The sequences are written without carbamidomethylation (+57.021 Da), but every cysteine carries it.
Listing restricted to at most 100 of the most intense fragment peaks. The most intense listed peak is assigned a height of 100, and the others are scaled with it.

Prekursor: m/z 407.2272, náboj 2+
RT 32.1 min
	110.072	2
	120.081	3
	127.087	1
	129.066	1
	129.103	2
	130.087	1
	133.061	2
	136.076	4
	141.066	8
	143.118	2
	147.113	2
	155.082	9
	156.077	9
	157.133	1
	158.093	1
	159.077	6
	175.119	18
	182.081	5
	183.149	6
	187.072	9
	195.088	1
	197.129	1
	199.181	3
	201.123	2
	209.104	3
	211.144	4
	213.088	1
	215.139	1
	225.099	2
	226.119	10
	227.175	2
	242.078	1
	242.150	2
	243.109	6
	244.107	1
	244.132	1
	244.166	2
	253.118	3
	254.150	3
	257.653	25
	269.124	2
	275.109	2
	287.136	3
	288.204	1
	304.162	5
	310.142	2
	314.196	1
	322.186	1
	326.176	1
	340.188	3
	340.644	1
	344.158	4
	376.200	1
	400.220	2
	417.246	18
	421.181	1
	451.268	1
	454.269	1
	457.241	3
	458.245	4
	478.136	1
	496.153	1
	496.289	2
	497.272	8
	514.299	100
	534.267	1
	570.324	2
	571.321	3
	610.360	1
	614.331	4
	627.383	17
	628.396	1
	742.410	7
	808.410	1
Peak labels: {"175.119": "y1 +R", "304.162": "y2 +E", "417.246": "y3 +L", "514.299": "y4 +P", "257.653": "y4^2", "627.383": "y5 +L", "314.196": "y5^2", "742.410": "y6 +D", "187.072": "b2 +AD", "158.093": "y1-NH3", "287.136": "y2-NH3", "400.220": "y3-NH3", "496.289": "y4-H2O", "497.272": "y4-NH3", "610.360": "y5-NH3", "159.077": "a2", "183.149": "int. LP-CO", "211.144": "int. LP", "340.188": "int. PLE"}
ID: ADLPLER, probability 99%
Molecular formula: C35H60N10O12
Error: +0.8 ppm
Cleavages seen: 6 of 6
Neutral mass: 812.440 Da
Order not fixed by the main ion series: none

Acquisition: Source species: Moorella thermoacetica ATCC 39073. The proteins underwent trypsin digestion. Acquisition details: instrument Orbitrap Fusion Lumos, fragmentation HCD.